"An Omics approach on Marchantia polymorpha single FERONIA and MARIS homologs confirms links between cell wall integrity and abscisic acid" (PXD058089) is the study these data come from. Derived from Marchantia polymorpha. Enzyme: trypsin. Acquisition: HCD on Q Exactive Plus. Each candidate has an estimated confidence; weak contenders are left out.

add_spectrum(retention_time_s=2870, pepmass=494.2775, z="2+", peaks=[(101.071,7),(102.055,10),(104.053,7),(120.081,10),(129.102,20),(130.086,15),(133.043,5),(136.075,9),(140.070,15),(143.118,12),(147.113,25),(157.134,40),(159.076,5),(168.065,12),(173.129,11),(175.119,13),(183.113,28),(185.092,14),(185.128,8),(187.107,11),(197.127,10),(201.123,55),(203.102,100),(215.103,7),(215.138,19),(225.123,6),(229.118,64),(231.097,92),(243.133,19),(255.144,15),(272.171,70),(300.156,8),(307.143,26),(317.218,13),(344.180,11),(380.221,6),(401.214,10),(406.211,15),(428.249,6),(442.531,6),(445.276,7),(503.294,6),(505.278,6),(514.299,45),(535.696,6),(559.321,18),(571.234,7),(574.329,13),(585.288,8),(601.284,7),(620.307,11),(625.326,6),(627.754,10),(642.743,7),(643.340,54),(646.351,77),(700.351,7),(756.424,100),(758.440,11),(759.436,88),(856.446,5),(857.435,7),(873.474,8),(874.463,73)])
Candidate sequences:
1. LDLSNQGLK [99%]
Formula: C42H74N12O15 | Calculated mass: 986.5397 Da | Bonds covered: 7 of 8 | Protein match: Malectin-like domain-containing protein (AXG93_1962s1620, A0A176WG82) | Position in protein: 468-476 | Protein's organism: Marchantia polymorpha | Measured neutral mass: 986.540 Da
Explained peaks: imm Q at 101.071, y1-H2O at 129.102, y1-NH3 at 130.086, y1 at 147.113, a2 at 201.123, b2 at 229.118, y3 at 317.218, y7++ at 380.221, y4-NH3 at 428.249, y4 at 445.276, y5 at 559.321, y6 at 646.351, y7 at 759.436, y8-H2O at 856.446, y8-NH3 at 857.435, y8 at 874.463